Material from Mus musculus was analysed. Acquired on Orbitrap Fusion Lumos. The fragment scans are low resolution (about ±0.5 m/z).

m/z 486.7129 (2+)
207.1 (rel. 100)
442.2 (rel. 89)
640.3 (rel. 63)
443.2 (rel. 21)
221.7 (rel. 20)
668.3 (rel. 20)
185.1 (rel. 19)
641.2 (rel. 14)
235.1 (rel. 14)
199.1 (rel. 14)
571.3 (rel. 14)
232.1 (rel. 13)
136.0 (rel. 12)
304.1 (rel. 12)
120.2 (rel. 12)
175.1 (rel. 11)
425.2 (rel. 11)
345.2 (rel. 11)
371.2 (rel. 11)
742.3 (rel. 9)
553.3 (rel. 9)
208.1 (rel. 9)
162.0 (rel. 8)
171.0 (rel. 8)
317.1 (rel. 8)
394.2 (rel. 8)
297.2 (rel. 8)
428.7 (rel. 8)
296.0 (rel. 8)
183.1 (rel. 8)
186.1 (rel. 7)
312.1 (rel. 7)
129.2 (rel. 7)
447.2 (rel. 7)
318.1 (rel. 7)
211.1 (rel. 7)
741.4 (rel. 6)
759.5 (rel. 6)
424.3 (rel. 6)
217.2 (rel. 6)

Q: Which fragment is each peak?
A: y1 = 175.1, y2 = 232.1, y3 = 345.2, y4 = 442.2, y4^2 = 221.7, y5 = 571.3, b2 = 235.1, b6 = 741.4, y4-H2O = 424.3, y4-NH3 = 425.2, y5-H2O = 553.3, y6-H3PO4 = 640.3, y7-H3PO4^2 = 394.2, b2-H2O = 217.2, b3-H3PO4 = 304.1, a2 = 207.1, F immonium = 120.2, y6-H3PO4+i = 641.2

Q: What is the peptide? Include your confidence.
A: SFS[Phospho]EPLGR
Chance of being right: 0.99
Alternatives: none close